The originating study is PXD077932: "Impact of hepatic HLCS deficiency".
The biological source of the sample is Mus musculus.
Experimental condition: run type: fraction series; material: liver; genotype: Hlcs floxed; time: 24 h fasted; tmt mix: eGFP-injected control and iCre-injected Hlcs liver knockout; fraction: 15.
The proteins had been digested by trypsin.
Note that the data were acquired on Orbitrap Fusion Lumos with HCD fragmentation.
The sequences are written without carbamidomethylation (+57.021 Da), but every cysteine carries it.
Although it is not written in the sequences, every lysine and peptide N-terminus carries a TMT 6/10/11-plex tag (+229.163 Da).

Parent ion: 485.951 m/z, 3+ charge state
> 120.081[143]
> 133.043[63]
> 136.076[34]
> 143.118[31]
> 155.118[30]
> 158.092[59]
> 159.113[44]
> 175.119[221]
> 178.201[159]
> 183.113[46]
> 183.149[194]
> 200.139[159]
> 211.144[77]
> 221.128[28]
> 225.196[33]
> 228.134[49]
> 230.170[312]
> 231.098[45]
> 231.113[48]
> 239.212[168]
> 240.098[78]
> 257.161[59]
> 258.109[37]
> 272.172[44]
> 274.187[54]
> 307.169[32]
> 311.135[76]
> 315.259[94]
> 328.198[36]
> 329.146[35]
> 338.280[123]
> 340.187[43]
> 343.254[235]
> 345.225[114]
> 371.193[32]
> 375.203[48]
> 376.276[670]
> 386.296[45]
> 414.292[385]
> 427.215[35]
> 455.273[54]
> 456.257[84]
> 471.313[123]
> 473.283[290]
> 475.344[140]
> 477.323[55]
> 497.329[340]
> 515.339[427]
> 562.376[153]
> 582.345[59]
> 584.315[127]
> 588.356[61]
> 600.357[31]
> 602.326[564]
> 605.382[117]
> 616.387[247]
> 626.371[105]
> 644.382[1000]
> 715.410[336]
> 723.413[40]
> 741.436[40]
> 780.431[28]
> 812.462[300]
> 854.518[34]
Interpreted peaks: y(1) at 175.119 | y(2) at 274.187 | y(3) at 345.225 | y(4) at 473.283 | y(5) at 602.326 | y(6) at 715.410 | y(7) at 812.462 | b(1) at 343.254 | b(2) at 414.292 | b(3) at 515.339 | b(4) at 644.382 | b(5) at 741.436 | b(6) at 854.518 | y(1)-NH3 at 158.092 | y(2)-NH3 at 257.161 | y(3)-NH3 at 328.198 | y(4)-H2O at 455.273 | y(4)-NH3 at 456.257 | y(5)-H2O at 584.315 | b(3)-H2O at 497.329 | b(4)-H2O at 626.371 | a(1) at 315.259 | a(2) at 386.296 | a(4) at 616.387 | internal PL-CO at 183.149 | internal PL at 211.144 | internal TE at 231.098 | internal EQ-H2O at 240.098 | internal EQ at 258.109 | internal EQA-H2O at 311.135 | internal EQA at 329.146 | internal EPL at 340.187 | internal LEQ at 371.193 | intact tag at 230.170
Leading candidate: LATEPLEQAVR - very high, 99%
Modifications: only the fixed ones
Bonds covered: 10 of 10
Taxon: Mus musculus
Order not fixed by the main ion series: none